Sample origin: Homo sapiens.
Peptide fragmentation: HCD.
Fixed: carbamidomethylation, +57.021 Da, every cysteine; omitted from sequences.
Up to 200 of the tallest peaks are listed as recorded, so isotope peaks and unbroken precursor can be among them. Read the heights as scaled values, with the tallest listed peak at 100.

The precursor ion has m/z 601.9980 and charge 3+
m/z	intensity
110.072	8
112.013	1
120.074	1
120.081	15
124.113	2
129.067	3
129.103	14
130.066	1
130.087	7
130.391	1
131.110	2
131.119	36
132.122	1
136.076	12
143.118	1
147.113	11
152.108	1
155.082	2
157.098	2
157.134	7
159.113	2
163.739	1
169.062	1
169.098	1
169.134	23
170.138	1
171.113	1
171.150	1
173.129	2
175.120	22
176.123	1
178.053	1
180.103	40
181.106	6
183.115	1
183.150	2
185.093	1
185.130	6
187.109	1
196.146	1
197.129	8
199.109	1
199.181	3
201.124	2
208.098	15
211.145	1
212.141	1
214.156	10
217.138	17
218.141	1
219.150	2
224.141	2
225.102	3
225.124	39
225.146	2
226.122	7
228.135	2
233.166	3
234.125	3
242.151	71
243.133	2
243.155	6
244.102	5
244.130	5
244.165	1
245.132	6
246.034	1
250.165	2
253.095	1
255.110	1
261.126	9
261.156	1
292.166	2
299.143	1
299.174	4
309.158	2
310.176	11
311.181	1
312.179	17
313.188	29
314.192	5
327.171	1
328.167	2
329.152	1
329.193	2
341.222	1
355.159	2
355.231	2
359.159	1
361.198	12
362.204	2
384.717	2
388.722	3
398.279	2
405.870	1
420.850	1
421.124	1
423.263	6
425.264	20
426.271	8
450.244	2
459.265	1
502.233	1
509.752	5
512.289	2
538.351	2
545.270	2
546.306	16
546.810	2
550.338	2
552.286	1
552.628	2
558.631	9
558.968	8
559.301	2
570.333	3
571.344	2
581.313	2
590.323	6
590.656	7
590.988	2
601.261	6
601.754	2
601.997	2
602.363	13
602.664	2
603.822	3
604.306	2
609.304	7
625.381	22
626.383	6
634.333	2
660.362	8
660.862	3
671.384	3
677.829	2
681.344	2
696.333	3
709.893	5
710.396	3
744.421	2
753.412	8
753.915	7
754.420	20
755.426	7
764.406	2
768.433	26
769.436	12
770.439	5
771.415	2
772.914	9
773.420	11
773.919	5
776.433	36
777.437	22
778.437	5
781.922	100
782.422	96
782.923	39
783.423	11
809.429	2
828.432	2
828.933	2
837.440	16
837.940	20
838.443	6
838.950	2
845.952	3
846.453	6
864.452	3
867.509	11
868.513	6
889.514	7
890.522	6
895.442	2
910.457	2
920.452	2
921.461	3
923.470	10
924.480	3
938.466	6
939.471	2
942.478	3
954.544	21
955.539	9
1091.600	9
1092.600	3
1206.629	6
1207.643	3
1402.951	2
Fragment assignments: y1 at 175.120 | y2 at 312.179 | y3 at 425.264 | y4 at 538.351 | y5 at 625.381 | y6 at 754.420 | y7 at 867.509 | y8 at 954.544 | y9 at 1091.600 | y9^2 at 546.306 | y10 at 1206.629 | y10^2 at 603.822 | y11^2 at 660.362 | y12^2 at 709.893 | y13^2 at 753.412 | y14^2 at 781.922 | y15^2 at 845.952 | b2 at 242.151 | b3 at 299.174 | y14-H2O^2 at 772.914 | y15-NH3^2 at 837.440 | b2-H2O at 224.141 | b2-NH3 at 225.124 | b9-NH3 at 920.452 | a2 at 214.156 | parent^3 at 601.997 | int. SV-CO at 159.113 | int. SV-H2O at 169.098 | int. SL-CO at 173.129 | int. SL-H2O at 183.115 | int. SV at 187.109 | int. SL at 201.124 | int. GSV-H2O at 226.122 | int. LE at 243.133 | int. GSV at 244.130 | int. DH at 253.095 | immonium H at 110.072 | y1 13C at 176.123 | b2 13C at 243.155 | y3 13C at 426.271 | y9^2 13C at 546.810 | y5 13C at 626.383 | y11^2 13C at 660.862 | y12^2 13C at 710.396 | y13^2 13C at 753.915 | y6 13C at 755.426 | y14-H2O^2 13C at 773.420 | y14-H2O^2 13C2 at 773.919 | y14^2 13C at 782.422 | y14^2 13C2 at 782.923 | y14^2 13C3 at 783.423 | y15-NH3^2 13C at 837.940 | y15-NH3^2 13C2 at 838.443 | y15-NH3^2 13C3 at 838.950 | y7 13C at 868.513 | y9 13C at 1092.600 | y10 13C at 1207.643
First choice: LQGSVLDHSLESLIHR
Certainty: 0.99
Runners-up: n/a
Mods: none
Calculated monoisotopic mass: 1802.9639 Da
Precursor error: +4.6 ppm
Cleavages seen: 15 of 15
Protein match: Mediator of RNA polymerase II transcription subunit 18 (MED18, Q9BUE0)
Position in protein: 23-38
Organism: Homo sapiens
Residues the ladder does not order: none